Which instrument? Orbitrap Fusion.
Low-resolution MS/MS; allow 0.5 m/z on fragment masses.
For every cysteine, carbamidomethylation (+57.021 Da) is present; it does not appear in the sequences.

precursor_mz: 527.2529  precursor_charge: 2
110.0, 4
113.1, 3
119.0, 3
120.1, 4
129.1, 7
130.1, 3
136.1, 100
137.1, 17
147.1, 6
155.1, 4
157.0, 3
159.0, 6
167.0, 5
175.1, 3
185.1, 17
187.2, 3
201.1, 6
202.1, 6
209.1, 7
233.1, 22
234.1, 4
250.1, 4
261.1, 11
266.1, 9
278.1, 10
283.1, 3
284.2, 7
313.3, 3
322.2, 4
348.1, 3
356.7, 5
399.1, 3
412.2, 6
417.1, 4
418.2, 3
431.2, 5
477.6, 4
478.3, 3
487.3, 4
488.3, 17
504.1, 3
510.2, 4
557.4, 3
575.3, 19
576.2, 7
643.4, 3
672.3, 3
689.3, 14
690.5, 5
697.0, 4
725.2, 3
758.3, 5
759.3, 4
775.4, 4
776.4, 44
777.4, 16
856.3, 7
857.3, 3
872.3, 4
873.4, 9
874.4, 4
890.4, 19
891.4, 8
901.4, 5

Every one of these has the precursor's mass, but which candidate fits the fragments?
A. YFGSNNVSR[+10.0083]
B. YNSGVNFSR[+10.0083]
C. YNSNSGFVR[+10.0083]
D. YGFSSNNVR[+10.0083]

Answer C: YNSNSGFVR[+10.0083]. Matching the b and y ions to the spectrum gives 2 for A, 5 for B, 9 for C and 4 for D.

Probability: 99%
Assigned peaks: 120.1 immonium F | 185.1 y1 | 250.1 a2 | 261.1 b2-NH3 | 266.1 y2-H2O | 278.1 b2 | 284.2 y2 | 348.1 b3-NH3 | 431.2 y3 | 488.3 y4 | 557.4 y5-H2O | 575.3 y5 | 576.2 y5 13C | 689.3 y6 | 690.5 y6 13C | 758.3 y7-H2O | 776.4 y7 | 777.4 y7 13C | 872.3 y8-H2O | 873.4 y8-NH3 | 874.4 y8-NH3 13C | 890.4 y8 | 891.4 y8 13C